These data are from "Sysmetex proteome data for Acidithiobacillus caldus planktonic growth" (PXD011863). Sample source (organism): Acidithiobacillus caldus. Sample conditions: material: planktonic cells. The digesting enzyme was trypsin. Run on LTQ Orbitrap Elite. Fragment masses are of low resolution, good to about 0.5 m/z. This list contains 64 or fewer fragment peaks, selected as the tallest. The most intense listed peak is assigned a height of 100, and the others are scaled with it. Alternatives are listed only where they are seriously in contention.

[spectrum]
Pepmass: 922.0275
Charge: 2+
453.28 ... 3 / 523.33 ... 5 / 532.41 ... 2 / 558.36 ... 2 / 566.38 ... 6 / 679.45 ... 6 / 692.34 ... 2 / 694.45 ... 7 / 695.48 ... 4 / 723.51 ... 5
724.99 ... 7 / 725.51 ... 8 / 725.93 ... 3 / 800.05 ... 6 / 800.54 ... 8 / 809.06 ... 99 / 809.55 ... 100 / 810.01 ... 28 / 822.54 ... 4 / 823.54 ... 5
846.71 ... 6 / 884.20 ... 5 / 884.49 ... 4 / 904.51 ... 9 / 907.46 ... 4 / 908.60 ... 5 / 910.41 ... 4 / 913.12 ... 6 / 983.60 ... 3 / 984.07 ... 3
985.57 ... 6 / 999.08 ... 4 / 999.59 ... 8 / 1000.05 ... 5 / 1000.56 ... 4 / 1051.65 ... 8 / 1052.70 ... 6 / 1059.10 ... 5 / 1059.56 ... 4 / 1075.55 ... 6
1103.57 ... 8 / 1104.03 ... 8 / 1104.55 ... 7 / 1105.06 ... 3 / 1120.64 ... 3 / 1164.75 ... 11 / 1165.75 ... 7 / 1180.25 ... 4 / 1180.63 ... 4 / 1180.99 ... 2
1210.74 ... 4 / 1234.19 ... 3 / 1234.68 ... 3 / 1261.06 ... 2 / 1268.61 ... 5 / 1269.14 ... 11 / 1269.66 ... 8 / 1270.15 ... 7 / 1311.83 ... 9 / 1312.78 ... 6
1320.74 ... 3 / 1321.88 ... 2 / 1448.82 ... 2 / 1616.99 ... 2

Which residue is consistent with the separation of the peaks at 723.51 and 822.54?
Gap 99.03: valine (V), residue mass 99.07.

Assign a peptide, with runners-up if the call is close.
1. LIPAHFIQTVTVTFAGK - 99%

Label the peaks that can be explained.
y15²⁺	809.06
y11	1164.75
y12	1311.83
y10	1051.65
b10-NH3	1103.57
y13²⁺	724.99
y11+i	1165.75
y10+i	1052.70
prec-H2O²⁺	913.12
y12+i	1312.78
b6	679.45
y5	523.33
y7	723.51
y8	822.54
b10	1120.64
b12	1320.74
y13	1448.82
b12+i	1321.88
b5	532.41
y15	1616.99

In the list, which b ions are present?
b5, b6, b10 and b12.